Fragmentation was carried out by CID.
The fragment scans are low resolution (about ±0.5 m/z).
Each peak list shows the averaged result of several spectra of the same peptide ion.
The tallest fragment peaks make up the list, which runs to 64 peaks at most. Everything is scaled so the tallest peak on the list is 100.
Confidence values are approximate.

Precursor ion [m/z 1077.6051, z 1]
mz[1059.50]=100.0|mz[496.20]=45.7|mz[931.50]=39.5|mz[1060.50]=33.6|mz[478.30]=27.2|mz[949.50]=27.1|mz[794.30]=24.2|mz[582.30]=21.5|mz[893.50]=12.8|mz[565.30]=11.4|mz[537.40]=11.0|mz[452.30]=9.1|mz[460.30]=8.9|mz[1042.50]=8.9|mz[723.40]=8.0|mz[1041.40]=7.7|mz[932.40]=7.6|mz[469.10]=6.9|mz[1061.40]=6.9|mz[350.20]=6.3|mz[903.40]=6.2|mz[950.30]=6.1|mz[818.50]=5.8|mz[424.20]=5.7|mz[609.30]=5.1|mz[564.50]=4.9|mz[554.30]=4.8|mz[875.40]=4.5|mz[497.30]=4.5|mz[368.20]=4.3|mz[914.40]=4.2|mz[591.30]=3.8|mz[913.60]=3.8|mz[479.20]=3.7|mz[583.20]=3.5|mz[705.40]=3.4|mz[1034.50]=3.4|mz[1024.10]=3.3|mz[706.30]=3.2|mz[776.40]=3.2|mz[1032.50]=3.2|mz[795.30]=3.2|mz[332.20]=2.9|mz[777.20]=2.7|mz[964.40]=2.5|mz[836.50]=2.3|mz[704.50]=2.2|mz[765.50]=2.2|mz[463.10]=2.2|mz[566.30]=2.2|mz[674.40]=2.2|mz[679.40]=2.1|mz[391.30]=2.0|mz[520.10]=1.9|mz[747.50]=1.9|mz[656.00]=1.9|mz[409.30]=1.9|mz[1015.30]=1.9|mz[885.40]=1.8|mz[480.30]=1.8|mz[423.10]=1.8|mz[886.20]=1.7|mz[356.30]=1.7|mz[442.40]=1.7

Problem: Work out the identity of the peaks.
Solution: y4 (496.20); y6 (723.40); y8 (893.50); b6 (582.30); b8 (794.30); b9 (931.50); y4-H2O (478.30); b6-NH3 (565.30); b8-H2O (776.40); p-H2O (1059.50); y4-H2O M+1 (479.20); y4 M+1 (497.30); b6-NH3 M+1 (566.30); b6 M+1 (583.20); b8 M+1 (795.30); b9 M+1 (932.40)

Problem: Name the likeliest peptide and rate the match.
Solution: {"IAGINIPDHK": "99%"}

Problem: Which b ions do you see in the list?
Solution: b6, b8 and b9.

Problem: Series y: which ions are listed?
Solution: y4, y6 and y8.